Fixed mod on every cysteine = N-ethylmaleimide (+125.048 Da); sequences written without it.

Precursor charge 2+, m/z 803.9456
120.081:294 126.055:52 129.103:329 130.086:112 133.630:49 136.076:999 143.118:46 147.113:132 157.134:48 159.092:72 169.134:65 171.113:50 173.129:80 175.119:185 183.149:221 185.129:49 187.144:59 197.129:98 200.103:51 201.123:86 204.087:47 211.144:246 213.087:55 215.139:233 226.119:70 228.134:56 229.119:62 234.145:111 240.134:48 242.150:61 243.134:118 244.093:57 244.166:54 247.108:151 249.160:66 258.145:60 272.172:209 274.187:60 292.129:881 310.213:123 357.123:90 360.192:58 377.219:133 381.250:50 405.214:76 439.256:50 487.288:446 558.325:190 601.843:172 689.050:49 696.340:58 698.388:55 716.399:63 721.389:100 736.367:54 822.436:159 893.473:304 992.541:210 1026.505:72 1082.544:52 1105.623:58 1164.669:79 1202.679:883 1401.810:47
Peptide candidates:
1) GAYLPLVATYAPGVSK	99%
Explained intensity: 65%; Cleavages seen: 11 of 15; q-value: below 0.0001; Neutral mass: 1605.877 Da; Residues the ladder does not order: G1-Y3, P12-V14
Peak assignments: 129.103 (y1-H2O), 130.086 (y1-NH3), 136.076 (imm(Y)), 143.118 (int. VA-CO), 147.113 (y1), 171.113 (int. VA), 183.149 (int. LP-CO), 211.144 (int. LP), 226.119 (int. APG), 234.145 (y2), 292.129 (b3), 310.213 (int. PLV), 377.219 (a4), 381.250 (int. PLVA), 405.214 (b4), 487.288 (y5), 558.325 (y6), 601.843 (y12 2+), 721.389 (y7), 822.436 (y8), 893.473 (y9), 992.541 (y10), 1105.623 (y11), 1202.679 (y12)

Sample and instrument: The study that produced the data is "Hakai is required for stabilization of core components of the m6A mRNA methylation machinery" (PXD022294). Sample source (organism): Drosophila melanogaster. Experimental condition: strain: S2R+; material: cells; genotype: control knockdown (lacZ dsRNA). Enzyme used for proteolysis: trypsin. Spectra were acquired by HCD fragmentation; the instrument was Q Exactive Plus.